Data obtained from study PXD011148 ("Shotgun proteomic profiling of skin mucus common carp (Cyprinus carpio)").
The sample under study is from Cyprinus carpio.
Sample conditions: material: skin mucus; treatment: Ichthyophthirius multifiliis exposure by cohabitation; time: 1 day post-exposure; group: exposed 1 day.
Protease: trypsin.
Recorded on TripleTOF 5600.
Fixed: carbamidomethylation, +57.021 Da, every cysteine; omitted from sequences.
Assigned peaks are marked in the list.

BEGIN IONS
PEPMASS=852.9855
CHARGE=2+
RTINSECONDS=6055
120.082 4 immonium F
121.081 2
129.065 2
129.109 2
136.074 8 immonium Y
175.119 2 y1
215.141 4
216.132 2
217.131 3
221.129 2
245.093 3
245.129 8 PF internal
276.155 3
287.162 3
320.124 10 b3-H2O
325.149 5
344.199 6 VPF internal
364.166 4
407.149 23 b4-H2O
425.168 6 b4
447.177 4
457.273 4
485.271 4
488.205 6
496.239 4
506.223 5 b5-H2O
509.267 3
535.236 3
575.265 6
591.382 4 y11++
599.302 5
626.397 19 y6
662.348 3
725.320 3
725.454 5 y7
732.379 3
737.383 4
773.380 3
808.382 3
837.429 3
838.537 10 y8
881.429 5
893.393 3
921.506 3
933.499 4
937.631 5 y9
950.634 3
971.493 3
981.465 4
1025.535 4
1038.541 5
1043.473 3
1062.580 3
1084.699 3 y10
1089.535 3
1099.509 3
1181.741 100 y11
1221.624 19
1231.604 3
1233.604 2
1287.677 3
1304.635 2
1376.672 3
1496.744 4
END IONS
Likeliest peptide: SSYSVPFVIVPLALGR (confidence 75%); SSYSVPFVLVPLALGR (confidence 25%)
Mass alone cannot separate the I and L versions.